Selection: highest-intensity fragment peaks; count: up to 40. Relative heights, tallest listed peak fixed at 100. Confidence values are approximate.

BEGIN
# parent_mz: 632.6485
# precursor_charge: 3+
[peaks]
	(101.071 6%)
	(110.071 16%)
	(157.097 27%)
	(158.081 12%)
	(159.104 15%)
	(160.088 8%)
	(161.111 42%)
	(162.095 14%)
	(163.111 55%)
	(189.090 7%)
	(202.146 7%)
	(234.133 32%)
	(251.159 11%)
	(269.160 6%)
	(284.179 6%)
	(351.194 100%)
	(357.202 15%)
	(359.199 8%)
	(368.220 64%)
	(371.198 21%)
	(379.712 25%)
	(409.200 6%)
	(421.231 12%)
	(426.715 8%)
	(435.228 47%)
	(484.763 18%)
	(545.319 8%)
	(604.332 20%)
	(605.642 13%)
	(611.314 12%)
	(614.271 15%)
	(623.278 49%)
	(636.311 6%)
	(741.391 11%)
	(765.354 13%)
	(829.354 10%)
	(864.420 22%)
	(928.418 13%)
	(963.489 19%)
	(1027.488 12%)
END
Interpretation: (+304.21)-QGNHQVVEM(+15.99)SYQR, probability 0.90
Elemental formula: C72[13C]7H126N25[15N]O26S
Calculated monoisotopic mass: 1894.9262 Da
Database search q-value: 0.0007
Taxon: Phaeodactylum tricornutum
Precursor neutral mass: 1894.924 Da
Residues whose order the peaks leave open: Q1-N3, E8-R13
What each peak is:
101.07 → Q immonium
110.07 → H immonium
371.20 → b(4) 2+
426.72 → b(5)-NH3 2+
435.23 → b(5) 2+
484.76 → b(6) 2+
604.33 → b(3)
611.31 → prec-CH4SO 3+
636.31 → y(5)-CH4SO
741.39 → b(4)
765.35 → y(6)-CH4SO
829.35 → y(6)
864.42 → y(7)-CH4SO
928.42 → y(7)
963.49 → y(8)-CH4SO
1027.49 → y(8)

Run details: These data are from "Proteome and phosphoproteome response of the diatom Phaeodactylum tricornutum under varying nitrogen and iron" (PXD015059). The sample was obtained from Phaeodactylum tricornutum. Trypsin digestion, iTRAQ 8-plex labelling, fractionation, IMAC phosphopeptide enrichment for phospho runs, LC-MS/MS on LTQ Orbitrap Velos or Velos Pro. Experimental condition: material: cells. Proteins were digested with trypsin. Recorded on LTQ Orbitrap Velos.